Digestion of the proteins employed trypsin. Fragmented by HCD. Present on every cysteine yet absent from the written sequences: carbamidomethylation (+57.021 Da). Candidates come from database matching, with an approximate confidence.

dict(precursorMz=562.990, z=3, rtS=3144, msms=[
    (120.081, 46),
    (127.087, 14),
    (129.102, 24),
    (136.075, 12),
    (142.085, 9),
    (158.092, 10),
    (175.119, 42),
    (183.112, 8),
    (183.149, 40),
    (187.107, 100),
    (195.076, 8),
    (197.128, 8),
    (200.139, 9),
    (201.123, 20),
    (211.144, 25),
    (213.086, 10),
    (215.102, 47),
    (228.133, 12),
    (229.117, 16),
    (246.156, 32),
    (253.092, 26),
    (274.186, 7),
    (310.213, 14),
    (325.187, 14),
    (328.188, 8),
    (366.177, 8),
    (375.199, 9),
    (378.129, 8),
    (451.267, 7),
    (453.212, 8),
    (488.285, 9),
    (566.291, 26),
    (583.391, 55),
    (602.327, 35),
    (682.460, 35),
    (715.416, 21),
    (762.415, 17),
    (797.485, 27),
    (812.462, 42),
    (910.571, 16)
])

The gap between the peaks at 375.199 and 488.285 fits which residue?
Observed difference: 113.086. Matching residue: leucine or isoleucine (L/I). Residue mass: 113.084.

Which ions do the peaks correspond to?
158.092 [y1-17]; 175.119 [y1]; 183.112 [b2-18]; 201.123 [b2]; 246.156 [y2]; 310.213 [internal PVL]; 325.187 [internal PLN]; 366.177 [internal LHD]; 375.199 [y3]; 451.267 [b4]; 453.212 [internal SLHD]; 488.285 [y4]; 566.291 [b5]; 602.327 [y5]; 715.416 [y6]; 762.415 [b7]; 812.462 [y7]

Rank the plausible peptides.
1. LSLHDPVLPLNIEAR, confident

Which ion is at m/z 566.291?
m/z 566.291, ion b5, the first 5 residues (LSLHD), charge 1+.